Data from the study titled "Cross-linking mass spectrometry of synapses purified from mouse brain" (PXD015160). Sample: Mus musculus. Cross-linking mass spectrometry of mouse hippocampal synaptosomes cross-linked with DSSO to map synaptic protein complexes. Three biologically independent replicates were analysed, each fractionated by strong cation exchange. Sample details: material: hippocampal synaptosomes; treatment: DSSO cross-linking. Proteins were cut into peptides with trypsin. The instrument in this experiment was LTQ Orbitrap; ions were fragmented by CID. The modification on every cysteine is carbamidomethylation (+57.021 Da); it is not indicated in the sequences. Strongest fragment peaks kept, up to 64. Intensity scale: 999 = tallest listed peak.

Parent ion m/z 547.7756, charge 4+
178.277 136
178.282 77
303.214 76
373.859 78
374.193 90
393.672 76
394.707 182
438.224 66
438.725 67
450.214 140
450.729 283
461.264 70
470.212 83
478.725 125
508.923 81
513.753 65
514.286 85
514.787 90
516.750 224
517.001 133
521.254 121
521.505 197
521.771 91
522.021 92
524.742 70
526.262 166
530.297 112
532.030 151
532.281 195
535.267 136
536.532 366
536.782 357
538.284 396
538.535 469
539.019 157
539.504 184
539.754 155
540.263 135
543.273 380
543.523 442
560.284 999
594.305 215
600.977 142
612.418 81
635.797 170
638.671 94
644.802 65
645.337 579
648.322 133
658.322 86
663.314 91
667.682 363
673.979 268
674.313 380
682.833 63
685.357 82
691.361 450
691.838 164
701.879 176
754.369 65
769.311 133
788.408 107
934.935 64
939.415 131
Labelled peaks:
mz,ion
303.214,y2 +RK
691.361,y5 +LCD
788.408,y6 +P
394.707,y6^2
438.224,y7^2 +S
560.284,y9^2 +PF
373.859,y9^3
645.337,y11^2 +GL
701.879,y12^2 +L
393.672,b7^2
450.214,b8^2 +L
478.725,b9^2 +G
535.267,b10^2 +L
769.311,b7-NH3
939.415,b9-NH3
470.212,b9-NH3^2
526.262,b10-H2O^2
648.322,b12-H2O^2
691.838,b13-H2O^2
934.935,b17-NH3^2
543.273,precursor-H2O^4
543.523,precursor-NH3^4
374.193,y9^3 M+1
438.725,y7^2 M+1
Possible peptides:
#1 QGDREAELGLPFSPLCDRK (90%)
Molecular formula: C93H150N28O31S
Calculated mass: 2187.0743 Da
Bond coverage: 8 of 18
Neutral mass: 2187.073 Da